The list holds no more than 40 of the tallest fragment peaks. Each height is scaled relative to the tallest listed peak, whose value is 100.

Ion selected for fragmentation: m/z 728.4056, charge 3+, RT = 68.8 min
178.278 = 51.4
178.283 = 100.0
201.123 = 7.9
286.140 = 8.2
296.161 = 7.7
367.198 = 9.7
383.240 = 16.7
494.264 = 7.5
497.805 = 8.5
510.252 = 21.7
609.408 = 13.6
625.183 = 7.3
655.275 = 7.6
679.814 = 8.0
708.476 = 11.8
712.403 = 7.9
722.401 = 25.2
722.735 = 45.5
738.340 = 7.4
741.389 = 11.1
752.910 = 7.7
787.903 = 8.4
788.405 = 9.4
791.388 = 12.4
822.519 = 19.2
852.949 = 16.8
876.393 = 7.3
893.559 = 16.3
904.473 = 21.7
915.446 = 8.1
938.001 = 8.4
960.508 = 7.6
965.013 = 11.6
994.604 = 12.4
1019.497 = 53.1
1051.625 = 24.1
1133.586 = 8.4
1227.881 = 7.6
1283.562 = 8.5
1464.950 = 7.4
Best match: MFARDIGIDLGTANVLIHVK
Certainty: secure, 99%
Elemental formula: C98H163N27O27S
Monoisotopic mass: 2182.1932 Da
Mass error: +0.8 ppm
Protein: Cell shape-determining protein Mbl (mbl, P39751)
Position in protein: 1-20
Protein's organism: Bacillus subtilis
Observed mass: 2182.195 Da
Residues whose order the peaks leave open: M1-G7, H18-K20
Identified fragments: 1019.497 -> b9+, 722.735 -> precursor-NH3+++, 722.401 -> precursor-H2O+++, 1051.625 -> y10+, 510.252 -> b9++, 904.473 -> b8+, 822.519 -> y7+, 383.240 -> y3+, 893.559 -> y8+, 609.408 -> y5+, 994.604 -> y9+, 791.388 -> b7+, 708.476 -> y6+, 788.405 -> b15++ M+1, 497.805 -> y9++, 787.903 -> b15++, 286.140 -> int. DIG, 960.508 -> b18-H2O++

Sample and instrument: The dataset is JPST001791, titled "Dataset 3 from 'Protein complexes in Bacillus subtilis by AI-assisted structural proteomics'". The sample was prepared from Bacillus subtilis subsp. subtilis str. 168. Cells crosslinked in suspension with DSSO, lysed; soluble proteome fractionated by protein SEC into pools; tryptic digestion; crosslinked peptides enriched by SCX and separated by peptide SEC; Orbitrap Fusion Lumos or Q Exactive HF LC-MS/MS. The digest was prepared with trypsin. The mass spectrometer used for acquisition was Orbitrap Fusion Lumos.